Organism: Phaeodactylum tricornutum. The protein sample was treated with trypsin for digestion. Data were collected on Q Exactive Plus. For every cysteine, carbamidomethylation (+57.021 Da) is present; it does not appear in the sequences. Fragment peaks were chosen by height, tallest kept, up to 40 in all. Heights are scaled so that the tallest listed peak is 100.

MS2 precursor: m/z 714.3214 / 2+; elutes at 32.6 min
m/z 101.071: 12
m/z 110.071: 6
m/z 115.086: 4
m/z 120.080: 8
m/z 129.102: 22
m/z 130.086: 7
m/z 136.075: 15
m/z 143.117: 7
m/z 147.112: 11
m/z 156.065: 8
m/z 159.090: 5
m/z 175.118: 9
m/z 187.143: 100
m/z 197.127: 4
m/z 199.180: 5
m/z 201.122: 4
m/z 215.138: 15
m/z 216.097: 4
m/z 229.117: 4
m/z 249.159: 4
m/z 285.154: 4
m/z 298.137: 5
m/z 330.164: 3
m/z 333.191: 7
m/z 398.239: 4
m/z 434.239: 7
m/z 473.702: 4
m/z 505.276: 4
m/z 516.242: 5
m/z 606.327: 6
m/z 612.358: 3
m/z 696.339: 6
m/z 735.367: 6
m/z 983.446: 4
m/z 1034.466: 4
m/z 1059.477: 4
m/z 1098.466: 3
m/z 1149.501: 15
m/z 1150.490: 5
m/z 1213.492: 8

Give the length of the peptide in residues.
The peptide is 12 residues long.

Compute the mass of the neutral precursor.
Neutral mass: 1426.628 Da; formula: (m/z − 1.00728) × 2.

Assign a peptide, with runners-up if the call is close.
TLDDTM[Oxidation]ETATWK [0.99]

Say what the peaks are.
187.143 a2, 129.102 y1-H2O, 1149.501 y10-CH4SO, 215.138 b2, 147.112 y1, 1213.492 y10, 130.086 y1-NH3, 333.191 y2, 434.239 y3, 606.327 y5, 735.367 y6, 159.090 W immonium, 505.276 y4, 197.127 b2-H2O, 201.122 int. LD-CO, 229.117 int. LD, 983.446 y8, 330.164 b3, 1098.466 y9

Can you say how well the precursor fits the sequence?
The error is -0.3 ppm, given a calculated m/z of 714.3216.

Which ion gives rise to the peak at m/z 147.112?
For m/z 147.112, the assignment is y1: the last residue (K), charge 1+.

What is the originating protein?
PCI domain-containing protein (PHATRDRAFT_522, B7G7V4), residues 213 to 224.

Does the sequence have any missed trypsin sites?
None.